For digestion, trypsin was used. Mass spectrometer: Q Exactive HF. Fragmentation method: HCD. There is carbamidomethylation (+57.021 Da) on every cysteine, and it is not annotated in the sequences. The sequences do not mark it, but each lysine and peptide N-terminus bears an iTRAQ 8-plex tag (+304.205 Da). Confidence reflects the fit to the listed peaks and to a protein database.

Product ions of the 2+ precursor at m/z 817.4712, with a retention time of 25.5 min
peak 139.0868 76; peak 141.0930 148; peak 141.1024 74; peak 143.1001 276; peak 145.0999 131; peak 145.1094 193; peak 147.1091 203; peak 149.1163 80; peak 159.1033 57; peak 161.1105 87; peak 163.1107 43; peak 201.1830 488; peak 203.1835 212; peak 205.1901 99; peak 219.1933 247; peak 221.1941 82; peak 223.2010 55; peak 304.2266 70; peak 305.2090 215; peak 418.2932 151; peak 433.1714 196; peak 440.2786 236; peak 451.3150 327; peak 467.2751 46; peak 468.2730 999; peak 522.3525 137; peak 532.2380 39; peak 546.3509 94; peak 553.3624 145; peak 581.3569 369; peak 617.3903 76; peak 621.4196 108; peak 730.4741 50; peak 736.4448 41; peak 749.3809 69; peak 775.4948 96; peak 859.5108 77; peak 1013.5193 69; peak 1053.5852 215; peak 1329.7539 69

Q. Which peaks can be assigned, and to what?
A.
b1 468.2730
b2 581.3569
y1 451.3150
a1 440.2786
intact tag 305.2090
y7 1053.5852
int PGYD 433.1714
a2 553.3624
y2 522.3525
y3 621.4196
b6 1013.5193
y4 736.4448
int PGYDV 532.2380

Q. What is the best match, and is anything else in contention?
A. YLPGYDVAK
Probability: 99%

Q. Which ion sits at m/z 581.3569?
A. m/z 581.3569 = b2; the first 2 residues (YL), charge 1+.